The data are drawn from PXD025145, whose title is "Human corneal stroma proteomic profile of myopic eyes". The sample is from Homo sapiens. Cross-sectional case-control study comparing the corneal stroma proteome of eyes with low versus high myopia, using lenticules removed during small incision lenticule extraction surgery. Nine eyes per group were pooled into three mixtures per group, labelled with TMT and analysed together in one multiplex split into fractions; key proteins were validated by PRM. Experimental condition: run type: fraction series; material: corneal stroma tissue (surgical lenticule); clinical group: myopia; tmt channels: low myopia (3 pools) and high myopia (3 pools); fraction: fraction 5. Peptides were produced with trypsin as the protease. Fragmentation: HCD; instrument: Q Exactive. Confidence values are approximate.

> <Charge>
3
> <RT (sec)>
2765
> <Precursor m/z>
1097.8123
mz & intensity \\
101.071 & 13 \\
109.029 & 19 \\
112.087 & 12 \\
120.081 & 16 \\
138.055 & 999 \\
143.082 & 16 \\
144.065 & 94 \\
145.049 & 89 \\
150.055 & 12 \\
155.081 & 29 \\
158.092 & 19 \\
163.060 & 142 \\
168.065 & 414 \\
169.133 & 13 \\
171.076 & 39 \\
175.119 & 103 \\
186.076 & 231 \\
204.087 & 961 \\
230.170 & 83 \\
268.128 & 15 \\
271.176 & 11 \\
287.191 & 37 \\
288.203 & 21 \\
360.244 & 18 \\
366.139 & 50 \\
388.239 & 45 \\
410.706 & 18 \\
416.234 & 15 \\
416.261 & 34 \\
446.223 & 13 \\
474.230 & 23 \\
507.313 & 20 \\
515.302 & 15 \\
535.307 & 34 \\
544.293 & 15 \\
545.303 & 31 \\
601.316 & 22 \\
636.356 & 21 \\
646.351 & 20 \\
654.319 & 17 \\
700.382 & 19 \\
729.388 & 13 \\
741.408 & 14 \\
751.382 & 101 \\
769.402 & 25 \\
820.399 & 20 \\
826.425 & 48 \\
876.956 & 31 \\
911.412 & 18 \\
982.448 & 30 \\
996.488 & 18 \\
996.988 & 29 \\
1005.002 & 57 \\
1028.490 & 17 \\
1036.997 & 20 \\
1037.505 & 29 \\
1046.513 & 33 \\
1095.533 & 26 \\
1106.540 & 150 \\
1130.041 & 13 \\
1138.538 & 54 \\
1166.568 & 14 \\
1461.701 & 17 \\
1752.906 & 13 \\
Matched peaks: y1 +R (175.12) | y2 +I (288.20) | y3 +Q (416.26) | y4 +E (545.30) | y5 +T (646.35) | b1 +[+229.1629]-G (287.19) | b2 +T (388.24) | b3 +F (535.31) | b4 +T (636.36) | b5 +D (751.38) | b6 +C[+57.0215] (911.41) | b7 +A (982.45) | b8 +L (1095.53) | b9 +A (1166.57) | y1-NH3 (158.09) | y2-NH3 (271.18) | y6-CH4SO (729.39) | a2 (360.24) | a3 (507.31) | ox HexNAc fragment (138.06) | ox HexNAc fragment (144.07) | ox HexNAc-2H2O (168.07) | ox HexNAc-H2O (186.08) | ox HexNAc (204.09) | ox HexHexNAc (366.14) | Y0++ (1037.00) | Y1++ (1138.54) | immonium Q (101.07) | immonium R-NH3 (112.09) | immonium F (120.08) | tag ion (230.17) | Y0++ isotope (1037.51)
Candidate peptides:
  [+229.1629]-GTFTDC[+57.0215]ALAN[+1216.4229]M[+15.9949]TEQIR at M+2 (90%)
Mods: a TMT 6/10/11-plex tag on the N-terminus, carbamidomethylation on C6, an N-glycan of composition HexNAc2Hex5 on N10 and oxidation on M11
Molecular formula: C129[13C]4H218N25[15N]O65S2
Monoisotopic mass: 3288.4098 Da
Share of listed intensity explained: 78%
Taxon: Homo sapiens
Measured neutral mass: 3290.415 Da (M+2 peak)